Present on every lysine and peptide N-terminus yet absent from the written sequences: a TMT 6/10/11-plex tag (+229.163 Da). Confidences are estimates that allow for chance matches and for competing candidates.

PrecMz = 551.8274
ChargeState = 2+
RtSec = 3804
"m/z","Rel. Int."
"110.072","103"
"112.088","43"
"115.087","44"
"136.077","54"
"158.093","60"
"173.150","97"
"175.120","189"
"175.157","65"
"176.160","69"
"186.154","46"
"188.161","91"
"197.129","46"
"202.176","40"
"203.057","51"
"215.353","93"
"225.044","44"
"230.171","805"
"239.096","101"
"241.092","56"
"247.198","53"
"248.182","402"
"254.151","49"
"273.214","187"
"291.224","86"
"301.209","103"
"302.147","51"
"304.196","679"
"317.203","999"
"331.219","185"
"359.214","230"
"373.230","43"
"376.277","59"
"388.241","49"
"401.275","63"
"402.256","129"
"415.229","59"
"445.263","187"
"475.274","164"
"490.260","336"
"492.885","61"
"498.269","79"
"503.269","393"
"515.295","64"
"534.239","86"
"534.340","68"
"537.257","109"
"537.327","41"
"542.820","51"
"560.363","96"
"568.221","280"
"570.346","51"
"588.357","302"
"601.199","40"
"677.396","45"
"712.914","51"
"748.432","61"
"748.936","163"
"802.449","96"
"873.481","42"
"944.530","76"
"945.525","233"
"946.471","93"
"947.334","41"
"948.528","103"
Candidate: ASSIPVGSR
Confidence: 98%
Formula: C44[13C]4H84N13[15N]O15 | Bonds covered: 5 of 8 | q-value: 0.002 | Protein: Tubulin-folding cofactor B (TBCB, Q99426) | Peptide ends: one end was not made by the enzyme | Order not shown by the fragments: P5-S8
Fragment assignments:
imm(R-NH3) 112.088
y1-NH3 158.093
y1 175.120
whole tag 230.171
a1 273.214
b1 301.209
y3-NH3 302.147
b2 388.241
b3 475.274
y5-NH3 498.269
y5 515.295
p-H2O²⁺ 542.820
a4 560.363
b4-H2O 570.346
b4 588.357
y8 802.449

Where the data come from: The sample originates from Homo sapiens. Sample conditions: strain: SK-MEL-28; material: cultured cells; extract: MHC class I immunoprecipitated peptides. The peptides result from digestion with trypsin. The spectra come from Q Exactive HF, and fragmentation was by HCD.